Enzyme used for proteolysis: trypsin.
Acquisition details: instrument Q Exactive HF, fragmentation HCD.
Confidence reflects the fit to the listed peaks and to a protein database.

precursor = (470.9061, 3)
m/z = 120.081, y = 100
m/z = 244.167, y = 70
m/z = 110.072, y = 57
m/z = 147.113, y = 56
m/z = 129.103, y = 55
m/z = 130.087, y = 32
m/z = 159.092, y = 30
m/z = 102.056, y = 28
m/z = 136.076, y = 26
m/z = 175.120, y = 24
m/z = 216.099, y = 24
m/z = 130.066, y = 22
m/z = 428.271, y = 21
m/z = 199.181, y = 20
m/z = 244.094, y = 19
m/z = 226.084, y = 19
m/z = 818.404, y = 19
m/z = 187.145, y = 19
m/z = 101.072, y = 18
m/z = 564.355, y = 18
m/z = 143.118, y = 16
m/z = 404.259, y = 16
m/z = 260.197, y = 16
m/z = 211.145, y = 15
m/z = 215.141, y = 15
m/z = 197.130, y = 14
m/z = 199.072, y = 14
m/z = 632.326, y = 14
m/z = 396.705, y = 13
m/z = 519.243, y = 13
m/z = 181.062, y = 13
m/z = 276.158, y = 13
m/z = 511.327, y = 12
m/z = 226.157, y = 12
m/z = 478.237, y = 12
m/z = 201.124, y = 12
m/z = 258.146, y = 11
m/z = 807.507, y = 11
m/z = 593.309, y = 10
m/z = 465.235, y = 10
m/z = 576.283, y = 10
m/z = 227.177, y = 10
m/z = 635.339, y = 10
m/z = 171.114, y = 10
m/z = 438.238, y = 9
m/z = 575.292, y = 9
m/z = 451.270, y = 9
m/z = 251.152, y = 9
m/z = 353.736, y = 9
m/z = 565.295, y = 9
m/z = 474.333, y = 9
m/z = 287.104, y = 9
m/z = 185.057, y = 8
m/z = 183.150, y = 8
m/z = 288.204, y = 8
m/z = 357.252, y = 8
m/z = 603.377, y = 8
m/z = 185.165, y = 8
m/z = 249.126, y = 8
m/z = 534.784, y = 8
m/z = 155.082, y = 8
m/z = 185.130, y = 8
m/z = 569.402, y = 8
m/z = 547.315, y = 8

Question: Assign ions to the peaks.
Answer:
147.11,y1
276.16,y2
519.24,y4
632.33,y5
818.40,y6
478.24,y7²⁺
534.78,y8²⁺
244.09,b2
593.31,b5
129.10,y1-H2O
130.09,y1-NH3
258.15,y2-H2O
130.07,y2-NH3²⁺
226.08,b2-H2O
438.24,b4-H2O
575.29,b5-H2O
576.28,b5-NH3
101.07,a1
216.10,a2
465.24,p-NH3³⁺
102.06,E immonium
110.07,H immonium
159.09,W immonium

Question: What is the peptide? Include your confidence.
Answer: QDVLHWLNEEK [99%]

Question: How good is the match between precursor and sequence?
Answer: We calculate m/z 470.9053, so the error is +1.8 ppm.